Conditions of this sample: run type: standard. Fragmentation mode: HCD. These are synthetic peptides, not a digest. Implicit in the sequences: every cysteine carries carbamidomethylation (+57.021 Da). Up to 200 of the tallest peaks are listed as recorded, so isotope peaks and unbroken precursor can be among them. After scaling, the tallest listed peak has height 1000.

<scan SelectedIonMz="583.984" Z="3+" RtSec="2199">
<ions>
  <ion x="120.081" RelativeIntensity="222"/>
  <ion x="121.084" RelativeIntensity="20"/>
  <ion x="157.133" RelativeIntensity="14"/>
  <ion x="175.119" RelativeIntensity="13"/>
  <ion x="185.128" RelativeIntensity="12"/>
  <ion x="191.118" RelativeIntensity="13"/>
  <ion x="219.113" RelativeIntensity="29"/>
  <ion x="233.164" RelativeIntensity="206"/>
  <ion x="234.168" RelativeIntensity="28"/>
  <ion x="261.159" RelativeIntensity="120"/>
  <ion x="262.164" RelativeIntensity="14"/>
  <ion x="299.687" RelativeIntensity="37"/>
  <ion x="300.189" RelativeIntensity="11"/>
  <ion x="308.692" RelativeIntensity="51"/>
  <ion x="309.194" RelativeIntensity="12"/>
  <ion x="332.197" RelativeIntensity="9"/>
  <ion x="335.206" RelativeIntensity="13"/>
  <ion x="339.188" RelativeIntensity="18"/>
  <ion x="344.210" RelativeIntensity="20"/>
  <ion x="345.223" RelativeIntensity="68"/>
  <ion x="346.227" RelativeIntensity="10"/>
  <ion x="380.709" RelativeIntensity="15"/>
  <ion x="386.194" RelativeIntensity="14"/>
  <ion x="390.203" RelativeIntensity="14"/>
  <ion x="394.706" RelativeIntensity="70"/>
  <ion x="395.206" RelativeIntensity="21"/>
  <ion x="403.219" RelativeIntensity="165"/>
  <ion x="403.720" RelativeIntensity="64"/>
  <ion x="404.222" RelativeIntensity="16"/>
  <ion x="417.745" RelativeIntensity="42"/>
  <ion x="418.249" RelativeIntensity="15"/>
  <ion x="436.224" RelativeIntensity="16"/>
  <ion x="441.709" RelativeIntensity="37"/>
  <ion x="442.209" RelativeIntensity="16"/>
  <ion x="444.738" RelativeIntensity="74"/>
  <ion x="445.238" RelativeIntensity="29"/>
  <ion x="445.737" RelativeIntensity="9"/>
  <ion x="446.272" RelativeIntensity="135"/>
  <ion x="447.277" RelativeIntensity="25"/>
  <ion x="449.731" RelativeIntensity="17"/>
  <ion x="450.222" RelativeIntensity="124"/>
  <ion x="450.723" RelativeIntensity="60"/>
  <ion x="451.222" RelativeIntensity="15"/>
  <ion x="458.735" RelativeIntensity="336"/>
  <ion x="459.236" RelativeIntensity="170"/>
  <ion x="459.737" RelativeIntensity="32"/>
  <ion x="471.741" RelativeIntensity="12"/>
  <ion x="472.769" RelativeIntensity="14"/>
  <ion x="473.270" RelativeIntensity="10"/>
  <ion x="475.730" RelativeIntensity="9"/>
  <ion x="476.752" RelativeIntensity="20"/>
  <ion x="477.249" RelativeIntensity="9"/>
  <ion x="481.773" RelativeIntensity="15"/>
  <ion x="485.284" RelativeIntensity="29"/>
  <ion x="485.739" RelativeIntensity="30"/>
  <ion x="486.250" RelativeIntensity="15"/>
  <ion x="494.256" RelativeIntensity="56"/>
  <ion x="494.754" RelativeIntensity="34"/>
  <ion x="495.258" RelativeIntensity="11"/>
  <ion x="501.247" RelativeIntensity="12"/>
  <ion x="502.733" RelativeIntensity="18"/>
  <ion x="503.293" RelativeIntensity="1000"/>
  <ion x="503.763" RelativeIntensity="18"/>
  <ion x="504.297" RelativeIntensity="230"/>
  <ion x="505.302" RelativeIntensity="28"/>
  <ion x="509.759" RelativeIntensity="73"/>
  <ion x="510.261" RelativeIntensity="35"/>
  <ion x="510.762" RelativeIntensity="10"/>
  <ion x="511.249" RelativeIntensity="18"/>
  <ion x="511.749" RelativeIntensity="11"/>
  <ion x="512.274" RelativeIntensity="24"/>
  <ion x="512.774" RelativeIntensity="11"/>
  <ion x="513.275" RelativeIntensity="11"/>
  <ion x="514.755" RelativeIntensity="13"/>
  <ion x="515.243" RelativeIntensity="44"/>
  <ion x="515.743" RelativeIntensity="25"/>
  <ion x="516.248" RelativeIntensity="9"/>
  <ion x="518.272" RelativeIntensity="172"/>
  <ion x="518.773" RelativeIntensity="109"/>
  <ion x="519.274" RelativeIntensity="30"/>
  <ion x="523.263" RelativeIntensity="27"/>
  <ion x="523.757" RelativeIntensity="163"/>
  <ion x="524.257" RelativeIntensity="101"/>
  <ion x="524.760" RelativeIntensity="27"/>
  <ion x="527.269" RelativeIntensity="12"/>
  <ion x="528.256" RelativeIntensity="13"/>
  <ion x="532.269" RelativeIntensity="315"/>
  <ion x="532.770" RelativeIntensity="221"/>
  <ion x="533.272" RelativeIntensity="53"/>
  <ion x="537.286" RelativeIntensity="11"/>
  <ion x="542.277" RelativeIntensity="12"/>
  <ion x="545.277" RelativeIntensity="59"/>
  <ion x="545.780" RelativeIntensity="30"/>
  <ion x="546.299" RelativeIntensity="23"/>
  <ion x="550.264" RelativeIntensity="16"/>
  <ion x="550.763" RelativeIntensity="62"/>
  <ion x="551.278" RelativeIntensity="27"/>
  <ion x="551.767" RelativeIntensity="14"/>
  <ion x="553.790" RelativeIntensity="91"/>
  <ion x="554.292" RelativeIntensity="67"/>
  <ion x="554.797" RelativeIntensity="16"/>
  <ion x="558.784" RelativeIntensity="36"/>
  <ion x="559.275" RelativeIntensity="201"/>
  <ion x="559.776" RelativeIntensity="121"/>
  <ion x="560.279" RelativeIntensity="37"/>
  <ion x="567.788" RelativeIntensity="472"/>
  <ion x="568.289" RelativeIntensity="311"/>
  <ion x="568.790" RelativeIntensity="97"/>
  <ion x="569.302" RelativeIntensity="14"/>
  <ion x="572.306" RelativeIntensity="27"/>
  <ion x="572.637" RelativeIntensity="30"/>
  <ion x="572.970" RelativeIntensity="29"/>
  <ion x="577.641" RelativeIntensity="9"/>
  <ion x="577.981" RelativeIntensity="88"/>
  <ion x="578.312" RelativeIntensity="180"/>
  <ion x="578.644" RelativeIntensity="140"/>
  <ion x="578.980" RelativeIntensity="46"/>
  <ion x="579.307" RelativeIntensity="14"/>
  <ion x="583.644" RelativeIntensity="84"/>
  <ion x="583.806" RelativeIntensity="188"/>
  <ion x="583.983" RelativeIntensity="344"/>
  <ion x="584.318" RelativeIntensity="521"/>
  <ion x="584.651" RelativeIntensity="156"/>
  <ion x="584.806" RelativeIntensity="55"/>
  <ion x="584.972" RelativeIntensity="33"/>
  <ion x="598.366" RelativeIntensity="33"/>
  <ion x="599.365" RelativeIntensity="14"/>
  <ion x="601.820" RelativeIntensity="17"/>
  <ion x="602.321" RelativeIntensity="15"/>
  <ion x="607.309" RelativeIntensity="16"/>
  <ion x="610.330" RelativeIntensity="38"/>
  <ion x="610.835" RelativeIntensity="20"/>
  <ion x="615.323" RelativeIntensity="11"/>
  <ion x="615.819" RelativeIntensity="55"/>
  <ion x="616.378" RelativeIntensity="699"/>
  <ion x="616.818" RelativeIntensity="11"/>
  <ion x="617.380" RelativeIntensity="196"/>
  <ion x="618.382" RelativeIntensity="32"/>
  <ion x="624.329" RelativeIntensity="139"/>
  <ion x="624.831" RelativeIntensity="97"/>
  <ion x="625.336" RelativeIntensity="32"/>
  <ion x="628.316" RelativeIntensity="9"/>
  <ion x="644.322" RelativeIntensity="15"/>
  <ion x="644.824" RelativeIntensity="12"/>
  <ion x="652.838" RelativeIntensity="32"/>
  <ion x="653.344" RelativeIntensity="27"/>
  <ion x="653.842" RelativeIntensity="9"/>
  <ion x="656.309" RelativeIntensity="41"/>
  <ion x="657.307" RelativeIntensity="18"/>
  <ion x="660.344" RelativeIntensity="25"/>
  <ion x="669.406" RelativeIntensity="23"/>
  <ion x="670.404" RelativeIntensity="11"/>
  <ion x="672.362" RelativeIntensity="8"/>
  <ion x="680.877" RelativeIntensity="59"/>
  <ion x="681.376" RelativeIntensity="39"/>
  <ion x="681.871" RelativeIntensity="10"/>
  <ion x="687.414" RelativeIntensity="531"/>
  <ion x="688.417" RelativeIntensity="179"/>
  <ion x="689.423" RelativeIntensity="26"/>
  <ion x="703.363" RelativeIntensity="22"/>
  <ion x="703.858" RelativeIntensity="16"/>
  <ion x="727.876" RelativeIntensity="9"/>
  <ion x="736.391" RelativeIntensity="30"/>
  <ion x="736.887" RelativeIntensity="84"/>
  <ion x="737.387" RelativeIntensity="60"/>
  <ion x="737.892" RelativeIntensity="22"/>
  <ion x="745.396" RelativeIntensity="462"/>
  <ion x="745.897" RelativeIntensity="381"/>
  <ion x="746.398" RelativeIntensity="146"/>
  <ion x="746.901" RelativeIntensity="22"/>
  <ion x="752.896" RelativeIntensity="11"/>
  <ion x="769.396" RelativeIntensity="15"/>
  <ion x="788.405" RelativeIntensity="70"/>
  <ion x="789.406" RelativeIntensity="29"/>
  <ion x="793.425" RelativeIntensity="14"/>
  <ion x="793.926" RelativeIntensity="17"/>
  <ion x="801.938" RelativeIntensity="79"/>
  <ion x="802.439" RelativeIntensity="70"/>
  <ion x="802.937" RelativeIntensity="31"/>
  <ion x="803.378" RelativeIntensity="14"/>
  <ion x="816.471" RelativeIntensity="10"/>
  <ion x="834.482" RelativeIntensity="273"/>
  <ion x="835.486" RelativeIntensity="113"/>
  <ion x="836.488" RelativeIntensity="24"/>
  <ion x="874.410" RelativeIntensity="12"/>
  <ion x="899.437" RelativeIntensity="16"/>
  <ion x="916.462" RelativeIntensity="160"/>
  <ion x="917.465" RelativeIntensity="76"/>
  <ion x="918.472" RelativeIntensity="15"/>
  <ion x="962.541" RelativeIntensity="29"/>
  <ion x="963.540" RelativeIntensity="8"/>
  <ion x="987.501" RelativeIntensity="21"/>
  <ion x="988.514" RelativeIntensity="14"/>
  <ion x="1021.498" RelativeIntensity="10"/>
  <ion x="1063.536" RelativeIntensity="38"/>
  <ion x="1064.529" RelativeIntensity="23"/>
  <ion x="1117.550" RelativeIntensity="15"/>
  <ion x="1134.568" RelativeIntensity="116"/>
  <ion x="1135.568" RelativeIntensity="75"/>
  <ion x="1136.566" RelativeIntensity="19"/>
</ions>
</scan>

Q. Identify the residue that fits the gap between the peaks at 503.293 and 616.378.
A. Here the gap is 113.085, a match for leucine or isoleucine (L/I) with its residue mass of 113.084.

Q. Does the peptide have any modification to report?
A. No modification to report.

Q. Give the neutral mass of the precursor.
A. M = (m/z − 1.00728) × 3 = 1748.930 Da.

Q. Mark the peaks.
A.
mz,ion
175.12,y1
345.22,y3
446.27,y4
503.29,y5
616.38,y6
308.69,y6²⁺
687.41,y7
344.21,y7²⁺
834.48,y8
417.75,y8²⁺
962.54,y9
481.77,y9²⁺
680.88,y12²⁺
745.40,y13²⁺
801.94,y14²⁺
261.16,b2
390.20,b3
546.30,b4
660.34,b5
788.41,b6
394.71,b6²⁺
916.46,b7
458.74,b7²⁺
1063.54,b8
532.27,b8²⁺
1134.57,b9
567.79,b9²⁺
624.33,b10²⁺
652.84,b11²⁺
703.36,b12²⁺
485.28,y5-H2O
598.37,y6-H2O
299.69,y6-H2O²⁺
669.41,y7-H2O
335.21,y7-H2O²⁺
816.47,y8-H2O
472.77,y9-H2O²⁺
537.29,y10-NH3²⁺
672.36,y12-NH3²⁺
736.39,y13-H2O²⁺
736.89,y13-NH3²⁺
793.43,y14-NH3²⁺
386.19,b6-NH3²⁺
899.44,b7-NH3
449.73,b7-H2O²⁺
450.22,b7-NH3²⁺
523.26,b8-H2O²⁺
523.76,b8-NH3²⁺
1117.55,b9-NH3
558.78,b9-H2O²⁺
559.28,b9-NH3²⁺
615.32,b10-H2O²⁺
615.82,b10-NH3²⁺
644.32,b11-NH3²⁺
233.16,a2
577.98,parent-H2O³⁺
578.31,parent-NH3³⁺
583.98,parent³⁺
157.13,internal-AL-CO
185.13,internal-AL
191.12,internal-FA-CO
219.11,internal-FA
332.20,internal-FAL
513.28,internal-LERN
527.27,internal-RNQQ
120.08,immonium F
121.08,immonium F+i
234.17,a2+i
262.16,b2+i
300.19,y6-H2O²⁺+i
309.19,y6²⁺+i
346.23,y3+i
395.21,b6²⁺+i
418.25,y8²⁺+i
447.28,y4+i
450.72,b7-NH3²⁺+i
451.22,b7-NH3²⁺+2i
459.24,b7²⁺+i
459.74,b7²⁺+2i
473.27,y9-H2O²⁺+i
504.30,y5+i
505.30,y5+2i
524.26,b8-NH3²⁺+i
524.76,b8-NH3²⁺+2i
532.77,b8²⁺+i
533.27,b8²⁺+2i
559.78,b9-NH3²⁺+i
560.28,b9-NH3²⁺+2i
568.29,b9²⁺+i
568.79,b9²⁺+2i
578.64,parent-NH3³⁺+i
578.98,parent-NH3³⁺+2i
584.32,parent³⁺+i
584.65,parent³⁺+2i
599.37,y6-H2O+i
617.38,y6+i
618.38,y6+2i
624.83,b10²⁺+i
625.34,b10²⁺+2i
644.82,b11-NH3²⁺+i
653.34,b11²⁺+i
653.84,b11²⁺+2i
670.40,y7-H2O+i
681.38,y12²⁺+i
688.42,y7+i
689.42,y7+2i
737.39,y13-NH3²⁺+i
737.89,y13-NH3²⁺+2i
745.90,y13²⁺+i
746.40,y13²⁺+2i
746.90,y13²⁺+3i
789.41,b6+i
793.93,y14-NH3²⁺+i
802.44,y14²⁺+i
802.94,y14²⁺+2i
835.49,y8+i
836.49,y8+2i
917.47,b7+i
918.47,b7+2i
963.54,y9+i
1135.57,b9+i
1136.57,b9+2i

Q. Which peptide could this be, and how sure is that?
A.
- FLERNQQFALGTGLR, probability 0.99

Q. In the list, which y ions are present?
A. y1, y3, y4, y5, y6, y7, y8, y9, y12, y13 and y14.

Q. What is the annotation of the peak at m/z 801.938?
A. The identity of the m/z 801.938 peak is y14²⁺: the last 14 residues (LERNQQFALGTGLR), charge 2+.

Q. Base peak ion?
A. m/z: 503.293 | Ion: y5 | Description: the last 5 residues (GTGLR), charge 1+

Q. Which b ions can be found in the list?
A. b2, b3, b4, b5, b6, b7, b8, b9, b10, b11 and b12.